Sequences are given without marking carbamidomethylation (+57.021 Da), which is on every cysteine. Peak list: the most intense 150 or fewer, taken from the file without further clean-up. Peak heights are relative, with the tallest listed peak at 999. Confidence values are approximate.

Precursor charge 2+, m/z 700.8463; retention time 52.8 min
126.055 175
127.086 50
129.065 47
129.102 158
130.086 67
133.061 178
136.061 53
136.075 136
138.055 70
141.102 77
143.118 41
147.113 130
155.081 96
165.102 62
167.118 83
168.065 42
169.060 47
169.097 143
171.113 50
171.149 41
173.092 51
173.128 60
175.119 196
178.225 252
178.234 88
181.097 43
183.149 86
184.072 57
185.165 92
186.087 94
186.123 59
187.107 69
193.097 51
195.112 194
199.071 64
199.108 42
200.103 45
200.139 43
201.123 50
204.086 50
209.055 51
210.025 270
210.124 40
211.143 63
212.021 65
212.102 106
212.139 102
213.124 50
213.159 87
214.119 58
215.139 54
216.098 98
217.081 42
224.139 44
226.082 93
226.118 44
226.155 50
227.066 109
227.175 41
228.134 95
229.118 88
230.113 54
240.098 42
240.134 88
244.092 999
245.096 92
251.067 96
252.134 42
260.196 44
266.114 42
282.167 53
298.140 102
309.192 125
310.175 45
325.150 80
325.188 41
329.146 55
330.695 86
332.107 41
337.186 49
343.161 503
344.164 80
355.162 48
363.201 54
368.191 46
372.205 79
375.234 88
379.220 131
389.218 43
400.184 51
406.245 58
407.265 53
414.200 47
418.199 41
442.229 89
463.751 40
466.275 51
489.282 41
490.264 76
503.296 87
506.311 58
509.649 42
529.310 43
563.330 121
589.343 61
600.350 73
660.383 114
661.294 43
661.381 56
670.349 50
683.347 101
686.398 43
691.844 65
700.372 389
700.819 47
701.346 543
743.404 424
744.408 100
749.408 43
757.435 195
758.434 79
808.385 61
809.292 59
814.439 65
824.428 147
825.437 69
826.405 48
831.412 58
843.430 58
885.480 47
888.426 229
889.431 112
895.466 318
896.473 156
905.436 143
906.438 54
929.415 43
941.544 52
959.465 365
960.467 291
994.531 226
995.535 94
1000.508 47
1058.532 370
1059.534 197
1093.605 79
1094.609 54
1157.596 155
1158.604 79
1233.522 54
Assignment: DQVVAGM[Oxidation]NYFIK, 99%
Modified residues: oxidation on M7 | Calculated monoisotopic mass: 1399.6806 Da | Mass error: -1.8 ppm | Matched intensity: 38% | From protein: Cystatin domain-containing protein (A0A8W8LPF2) | Protein positions: 72-83 | Neutral mass: 1399.678 Da
Labelled peaks:
y1-H2O 129.102
y1-NH3 130.086
imm Y 136.075
y1 147.113
a2 216.098
b2-H2O 226.082
b2-NH3 227.066
VAG internal 228.134
b2 244.092
b2 isotope 245.096
y2 260.196
b3-H2O 325.150
b3 343.161
b3 isotope 344.164
y3 407.265
b4 442.229
precursor-H2O++ 691.844
y7-CH4SO 824.428
y7-CH4SO isotope 825.437
y6 831.412
y7 888.426
y7 isotope 889.431
y8-CH4SO 895.466
y8-CH4SO isotope 896.473
y8 959.465
y8 isotope 960.467
y9-CH4SO 994.531
y9-CH4SO isotope 995.535
y9 1058.532
y9 isotope 1059.534
y10-CH4SO 1093.605
y10-CH4SO isotope 1094.609
y10 1157.596
y10 isotope 1158.604

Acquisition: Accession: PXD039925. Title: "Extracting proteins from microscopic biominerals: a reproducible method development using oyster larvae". The sample was sourced from Magallana hongkongensis. Experimental condition: material: larval shell; time: larva. The peptides result from digestion with trypsin. For these measurements the instrument was Orbitrap Fusion Lumos and fragmentation was done by HCD.